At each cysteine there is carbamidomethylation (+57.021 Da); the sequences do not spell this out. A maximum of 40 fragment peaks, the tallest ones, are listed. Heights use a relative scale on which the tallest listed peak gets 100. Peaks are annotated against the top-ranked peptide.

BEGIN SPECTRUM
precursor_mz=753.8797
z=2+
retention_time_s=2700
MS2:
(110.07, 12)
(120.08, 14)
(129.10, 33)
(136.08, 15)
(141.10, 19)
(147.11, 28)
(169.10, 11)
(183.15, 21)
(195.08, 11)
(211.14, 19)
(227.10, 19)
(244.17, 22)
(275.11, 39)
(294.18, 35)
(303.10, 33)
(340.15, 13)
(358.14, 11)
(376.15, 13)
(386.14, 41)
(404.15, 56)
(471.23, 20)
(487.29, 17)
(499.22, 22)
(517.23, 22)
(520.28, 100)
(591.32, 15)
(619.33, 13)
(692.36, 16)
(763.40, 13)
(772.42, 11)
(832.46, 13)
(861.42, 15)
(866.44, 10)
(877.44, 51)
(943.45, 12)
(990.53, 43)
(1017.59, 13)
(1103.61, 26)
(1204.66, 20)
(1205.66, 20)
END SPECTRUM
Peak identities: y1 (147.11), y2 (294.18), y4 (520.28), y5 (591.32), y6 (692.36), y7 (763.40), y8 (877.44), y9 (990.53), y10 (1103.61), y11 (1204.66), b2 (303.10), b3 (404.15), b4 (517.23), y1-18 (129.10), b3-18 (386.14), b4-18 (499.22), a2 (275.11), a3 (376.15), AP-28 internal (141.10), AP internal (169.10), PE internal (227.10), immonium F (120.08), y11+i (1205.66)
Putative peptide: [Acetyl]-METIINATAPEFK
Posterior probability: 99%
Not ruled out: none
Theoretical neutral mass: 1505.7436 Da; Backbone bonds with an ion: 10 of 12; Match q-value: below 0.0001; Source protein: Alkyl hydroperoxide reductase C (ahpC, A0A0H5B3W0); Position in protein: 1-13; Protein's organism: Prevotella intermedia; Measured neutral mass: 1505.745 Da; Stretches of unproven order: M1-E2, P10-E11

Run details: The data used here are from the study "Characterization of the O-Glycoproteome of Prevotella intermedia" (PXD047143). The sample derives from Prevotella intermedia ATCC 25611 = DSM 20706. Conditions of this sample: strain: ATCC 25611. Peptides were generated by digestion with trypsin. Mass spectrometer used: Orbitrap Fusion Lumos.